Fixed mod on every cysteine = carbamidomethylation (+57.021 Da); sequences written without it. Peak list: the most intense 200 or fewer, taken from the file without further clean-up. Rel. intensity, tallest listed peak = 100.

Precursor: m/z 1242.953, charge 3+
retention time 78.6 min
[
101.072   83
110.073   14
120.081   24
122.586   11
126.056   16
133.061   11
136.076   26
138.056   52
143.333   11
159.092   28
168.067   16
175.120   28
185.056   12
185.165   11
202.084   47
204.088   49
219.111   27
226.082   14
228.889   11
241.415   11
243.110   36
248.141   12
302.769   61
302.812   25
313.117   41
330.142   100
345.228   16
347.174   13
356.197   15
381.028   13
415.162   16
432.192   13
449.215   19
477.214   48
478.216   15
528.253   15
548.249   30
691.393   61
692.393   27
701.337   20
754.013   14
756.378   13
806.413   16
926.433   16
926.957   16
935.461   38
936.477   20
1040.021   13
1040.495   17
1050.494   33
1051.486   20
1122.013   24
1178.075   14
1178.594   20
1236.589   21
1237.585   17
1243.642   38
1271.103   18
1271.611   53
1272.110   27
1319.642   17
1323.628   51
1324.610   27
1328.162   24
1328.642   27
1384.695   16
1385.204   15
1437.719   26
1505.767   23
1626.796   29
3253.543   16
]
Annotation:
175.120	y1 +R
345.228	y3 +GI
691.393	y6 +AFQ
806.413	y7 +D
935.461	y8 +E
1050.494	y9 +D
1236.589	y11 +SV
1323.628	y12 +S
1178.075	y20(2+)
1271.103	y21(2+) +W
202.084	b2 +SN
330.142	b3 +Q
477.214	b4 +F
548.249	b5 +A
185.056	b2-NH3
313.117	b3-NH3
701.337	b7-NH3
449.215	a4
243.110	internal-NQ
347.174	internal-QFA
356.197	internal-LNQ
101.072	imm. Q
110.073	imm. H
120.081	imm. F
136.076	imm. Y
159.092	imm. W
478.216	b4 13C
692.393	y6 13C
1237.585	y11 13C
1271.611	y21(2+) 13C
1272.110	y21(2+) 13C2
Peptide: SNQFAGLNQLIWLYLDHNYISSVDEDAFQGIR
Chance of being right: 90%
Modifications: none
Elemental formula: C169H248N44O52
Theoretical neutral mass: 3725.8114 Da
Backbone bonds with an ion: 14 of 31
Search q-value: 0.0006
Order taken from the database: S1-N2, G6-I11, L13-I20, S22-V23, A27-Q29, G30-I31

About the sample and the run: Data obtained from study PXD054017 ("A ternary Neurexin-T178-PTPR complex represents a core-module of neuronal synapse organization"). Species listed for the study: Mus musculus and Rattus norvegicus. The proteins underwent trypsin digestion. Note that fragmentation was by HCD.